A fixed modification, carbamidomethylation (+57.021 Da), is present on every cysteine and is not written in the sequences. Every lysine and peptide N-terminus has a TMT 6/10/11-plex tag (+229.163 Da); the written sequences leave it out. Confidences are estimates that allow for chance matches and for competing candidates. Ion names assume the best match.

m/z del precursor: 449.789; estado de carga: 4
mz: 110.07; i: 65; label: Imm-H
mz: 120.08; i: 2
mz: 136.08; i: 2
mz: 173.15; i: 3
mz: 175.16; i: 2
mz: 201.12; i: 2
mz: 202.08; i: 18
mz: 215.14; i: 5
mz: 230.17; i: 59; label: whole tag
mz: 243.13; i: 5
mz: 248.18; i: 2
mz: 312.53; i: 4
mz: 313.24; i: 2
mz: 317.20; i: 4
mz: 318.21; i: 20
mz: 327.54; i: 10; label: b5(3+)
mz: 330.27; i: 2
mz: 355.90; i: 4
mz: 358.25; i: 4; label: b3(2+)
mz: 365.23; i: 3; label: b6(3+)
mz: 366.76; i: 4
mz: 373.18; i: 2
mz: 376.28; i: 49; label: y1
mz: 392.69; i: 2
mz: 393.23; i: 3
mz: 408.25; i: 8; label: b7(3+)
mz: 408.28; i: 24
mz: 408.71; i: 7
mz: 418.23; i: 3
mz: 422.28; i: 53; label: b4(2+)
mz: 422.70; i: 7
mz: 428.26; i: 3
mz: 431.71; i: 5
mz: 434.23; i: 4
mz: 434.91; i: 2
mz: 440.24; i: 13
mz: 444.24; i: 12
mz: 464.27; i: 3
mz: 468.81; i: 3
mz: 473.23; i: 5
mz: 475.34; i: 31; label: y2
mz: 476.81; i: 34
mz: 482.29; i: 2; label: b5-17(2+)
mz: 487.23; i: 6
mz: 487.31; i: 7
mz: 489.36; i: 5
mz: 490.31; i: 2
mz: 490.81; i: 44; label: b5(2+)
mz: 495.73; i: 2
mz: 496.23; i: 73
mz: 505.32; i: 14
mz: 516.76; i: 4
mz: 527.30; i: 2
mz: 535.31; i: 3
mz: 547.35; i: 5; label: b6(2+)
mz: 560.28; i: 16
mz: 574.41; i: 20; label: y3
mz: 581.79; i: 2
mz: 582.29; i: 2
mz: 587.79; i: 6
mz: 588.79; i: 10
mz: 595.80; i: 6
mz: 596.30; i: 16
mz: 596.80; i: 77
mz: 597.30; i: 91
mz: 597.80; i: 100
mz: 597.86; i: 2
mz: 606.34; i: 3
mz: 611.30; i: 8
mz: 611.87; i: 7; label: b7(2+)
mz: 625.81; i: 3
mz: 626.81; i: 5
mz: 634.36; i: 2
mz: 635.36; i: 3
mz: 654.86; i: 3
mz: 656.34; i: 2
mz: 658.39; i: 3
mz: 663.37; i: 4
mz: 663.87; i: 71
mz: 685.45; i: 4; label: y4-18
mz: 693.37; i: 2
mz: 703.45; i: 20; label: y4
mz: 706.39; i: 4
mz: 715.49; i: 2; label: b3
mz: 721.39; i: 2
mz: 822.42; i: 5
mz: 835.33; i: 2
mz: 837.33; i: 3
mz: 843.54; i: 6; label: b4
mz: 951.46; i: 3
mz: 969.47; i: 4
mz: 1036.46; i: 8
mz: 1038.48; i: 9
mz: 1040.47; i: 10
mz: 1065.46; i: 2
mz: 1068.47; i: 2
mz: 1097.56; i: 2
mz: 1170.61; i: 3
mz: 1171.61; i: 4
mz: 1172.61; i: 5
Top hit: KAGQHLEVVK
Probability: 99%
Could also be: none found
Modified residues: only the fixed ones; Theoretical neutral mass: 1795.1288 Da; Bonds covered: 7 of 9; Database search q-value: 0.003; Protein match: Triosephosphate isomerase (tpiA, A0A411DQL2); Protein positions: 136-145; Order not fixed by the main ion series: K1-G3

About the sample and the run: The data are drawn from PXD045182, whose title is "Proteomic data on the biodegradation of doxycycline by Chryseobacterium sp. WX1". The material is from Chryseobacterium sp. P567. Experimental condition: strain: WX1; material: cells; time: 24 h; medium: doxycycline degradation medium. enzyme=trypsin. Acquisition: HCD on Orbitrap Exploris 480.